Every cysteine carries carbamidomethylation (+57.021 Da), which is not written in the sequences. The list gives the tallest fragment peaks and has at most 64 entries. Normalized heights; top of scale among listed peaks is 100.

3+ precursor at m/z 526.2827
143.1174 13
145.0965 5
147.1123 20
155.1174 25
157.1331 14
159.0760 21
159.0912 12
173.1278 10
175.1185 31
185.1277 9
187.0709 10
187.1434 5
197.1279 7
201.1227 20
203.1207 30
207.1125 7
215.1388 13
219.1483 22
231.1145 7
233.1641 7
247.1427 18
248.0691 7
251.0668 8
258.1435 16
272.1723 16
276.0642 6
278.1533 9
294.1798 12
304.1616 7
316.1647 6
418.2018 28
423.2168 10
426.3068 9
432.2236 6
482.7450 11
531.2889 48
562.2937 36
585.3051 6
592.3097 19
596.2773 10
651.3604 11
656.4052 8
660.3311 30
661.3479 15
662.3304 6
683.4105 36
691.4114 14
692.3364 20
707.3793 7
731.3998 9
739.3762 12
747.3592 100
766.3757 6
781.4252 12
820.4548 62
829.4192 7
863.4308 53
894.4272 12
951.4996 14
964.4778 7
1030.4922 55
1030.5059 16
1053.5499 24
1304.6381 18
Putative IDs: {"KLALQEFSELNER": "confident, 99%"}
Modified residues: none | Monoisotopic mass: 1575.8257 Da | Precursor mass error: +0.4 ppm | Protein match: Serine/threonine-protein kinase MRCK beta (CDC42BPB, Q9Y5S2) | Location: 571-583 | Protein's organism: Homo sapiens | Order taken from the database: K1-L4, Q5-E6
What each peak is: y1 = 175.1185, y2 = 304.1616, y3 = 418.2018, b4 = 426.3068, y4 = 531.2889, y5 = 660.3311, b6 = 683.4105, y6 = 747.3592, y7 = 894.4272

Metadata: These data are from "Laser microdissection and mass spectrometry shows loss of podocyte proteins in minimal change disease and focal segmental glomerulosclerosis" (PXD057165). The sample was obtained from Homo sapiens. Experimental condition: material: kidney glomeruli (laser-microdissected, FFPE biopsy); clinical group: membranous nephropathy. Peptides were generated by digestion with trypsin. Note that the instrument was Q Exactive.